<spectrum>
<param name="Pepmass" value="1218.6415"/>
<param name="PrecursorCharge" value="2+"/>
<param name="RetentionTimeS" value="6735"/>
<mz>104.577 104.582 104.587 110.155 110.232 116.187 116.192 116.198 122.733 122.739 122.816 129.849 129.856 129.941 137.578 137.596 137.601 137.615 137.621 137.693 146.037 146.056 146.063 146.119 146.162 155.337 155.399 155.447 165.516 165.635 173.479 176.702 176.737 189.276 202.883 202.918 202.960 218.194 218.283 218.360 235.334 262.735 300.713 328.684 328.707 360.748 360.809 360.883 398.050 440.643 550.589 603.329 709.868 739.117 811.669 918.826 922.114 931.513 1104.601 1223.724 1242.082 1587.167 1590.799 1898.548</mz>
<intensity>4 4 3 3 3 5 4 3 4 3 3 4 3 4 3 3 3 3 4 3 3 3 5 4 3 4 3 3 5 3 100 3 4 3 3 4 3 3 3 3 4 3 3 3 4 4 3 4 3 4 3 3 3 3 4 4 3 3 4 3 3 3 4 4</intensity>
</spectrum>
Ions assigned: y5 at 603.329, y8 at 931.513
Proposed peptide: LQQLTAVSSYVSEVTNLPPFSR
Estimated probability: 0.60

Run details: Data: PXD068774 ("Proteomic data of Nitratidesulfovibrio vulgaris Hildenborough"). The biological source of the sample is Nitratidesulfovibrio vulgaris str. Hildenborough. Sample details: strain: Hildenborough DSM 644; material: whole cell pellet; treatment: no sulfamethoxazole; dose: 0 µM; medium: hydrogen, acetate, sulfate; time: day 31, late stationary phase; extract: tryptic digest of crude extract. The peptides come from proteins digested with trypsin. Mass spectrometer: Orbitrap Fusion. Fragmentation method: HCD.